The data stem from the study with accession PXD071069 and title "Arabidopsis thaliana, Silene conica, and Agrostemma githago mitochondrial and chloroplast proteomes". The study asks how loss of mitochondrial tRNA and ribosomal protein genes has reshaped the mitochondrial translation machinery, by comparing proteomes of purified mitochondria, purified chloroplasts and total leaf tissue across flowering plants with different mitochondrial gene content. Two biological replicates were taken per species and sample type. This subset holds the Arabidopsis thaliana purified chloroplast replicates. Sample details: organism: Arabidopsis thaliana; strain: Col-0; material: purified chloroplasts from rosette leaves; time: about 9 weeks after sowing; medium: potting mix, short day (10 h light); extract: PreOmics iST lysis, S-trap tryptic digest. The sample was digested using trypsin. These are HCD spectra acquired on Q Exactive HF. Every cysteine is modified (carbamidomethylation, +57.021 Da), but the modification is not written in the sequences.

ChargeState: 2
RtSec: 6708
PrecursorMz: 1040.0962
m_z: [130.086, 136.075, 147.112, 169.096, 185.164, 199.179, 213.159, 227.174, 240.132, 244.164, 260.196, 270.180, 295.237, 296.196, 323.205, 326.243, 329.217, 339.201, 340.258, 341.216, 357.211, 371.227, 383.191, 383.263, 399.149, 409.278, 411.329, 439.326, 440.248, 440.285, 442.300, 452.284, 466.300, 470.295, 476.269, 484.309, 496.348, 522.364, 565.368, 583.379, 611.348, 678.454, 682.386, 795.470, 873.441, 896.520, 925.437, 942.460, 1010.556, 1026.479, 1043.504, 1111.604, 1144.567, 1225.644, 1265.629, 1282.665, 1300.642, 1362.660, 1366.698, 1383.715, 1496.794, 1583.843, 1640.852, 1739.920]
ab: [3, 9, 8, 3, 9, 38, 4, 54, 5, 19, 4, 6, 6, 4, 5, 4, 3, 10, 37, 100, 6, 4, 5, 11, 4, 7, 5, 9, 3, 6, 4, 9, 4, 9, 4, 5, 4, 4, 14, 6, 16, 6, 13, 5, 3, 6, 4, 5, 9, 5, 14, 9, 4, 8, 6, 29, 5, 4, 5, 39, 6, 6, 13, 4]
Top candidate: LIIVGSITGNTNTLAGNVPPK (50%); or LIIVGSITGNTNTIAGNVPPK (50%)
Marked peaks (first sequence):
- 147.112: y1
- 244.164: y2
- 341.216: y3
- 440.285: y4
- 611.348: y6
- 682.386: y7
- 795.470: y8
- 896.520: y9
- 1010.556: y10
- 1111.604: y11
- 1225.644: y12
- 1282.665: y13
- 1383.715: y14
- 1496.794: y15
- 1583.843: y16
- 1640.852: y17
- 1739.920: y18
- 227.174: b2
- 340.258: b3
- 439.326: b4
- 496.348: b5
- 583.379: b6
- 130.086: y1-NH3
- 323.205: y3-H2O
- 1366.698: y14-NH3
- 565.368: b6-H2O
- 678.454: b7-H2O
- 199.179: a2
- 411.329: a4
- 185.164: internal-IV-CO
- 213.159: internal-IV
- 270.180: internal-IVG
- 326.243: internal-IIV
- 357.211: internal-IVGS
- 383.263: internal-IIVG